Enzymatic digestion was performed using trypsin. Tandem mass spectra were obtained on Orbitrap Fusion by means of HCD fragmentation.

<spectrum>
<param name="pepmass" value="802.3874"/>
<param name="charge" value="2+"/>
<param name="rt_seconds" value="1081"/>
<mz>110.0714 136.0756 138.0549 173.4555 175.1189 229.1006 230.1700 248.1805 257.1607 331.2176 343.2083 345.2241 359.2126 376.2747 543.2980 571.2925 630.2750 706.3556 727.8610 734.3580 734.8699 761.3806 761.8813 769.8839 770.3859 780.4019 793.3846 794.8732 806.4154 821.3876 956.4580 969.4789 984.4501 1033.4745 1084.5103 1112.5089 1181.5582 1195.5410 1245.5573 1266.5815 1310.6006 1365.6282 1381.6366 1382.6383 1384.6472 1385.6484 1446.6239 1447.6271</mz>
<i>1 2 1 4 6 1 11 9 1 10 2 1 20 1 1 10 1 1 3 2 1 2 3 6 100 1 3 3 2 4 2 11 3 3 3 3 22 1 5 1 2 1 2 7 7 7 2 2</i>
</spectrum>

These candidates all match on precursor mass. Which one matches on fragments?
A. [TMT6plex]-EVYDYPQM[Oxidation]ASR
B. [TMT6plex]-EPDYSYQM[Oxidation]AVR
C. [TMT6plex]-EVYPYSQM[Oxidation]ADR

B, which is [TMT6plex]-EPDYSYQM[Oxidation]AVR. Matching the b and y ions to the spectrum gives 3 for A, 10 for B and 3 for C.

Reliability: 99%
Fragment matches:
imm. Y: 136.0756
y1+: 175.1189
tag ion: 230.1700
y2-NH3+: 257.1607
a1+: 331.2176
y3+: 345.2241
b1+: 359.2126
a3+: 543.2980
b3+: 571.2925
a4+: 706.3556
b4+: 734.3580
precursor-CH4SO++: 770.3859
precursor-H2O++: 793.3846
y7-CH4SO+: 806.4154
b5+: 821.3876
a6+: 956.4580
y8-CH4SO+: 969.4789
b6+: 984.4501
y8+: 1033.4745
a7+: 1084.5103
b7+: 1112.5089
y10-CH4SO+: 1181.5582
b8-CH4SO+: 1195.5410
y10+: 1245.5573
b9-CH4SO+: 1266.5815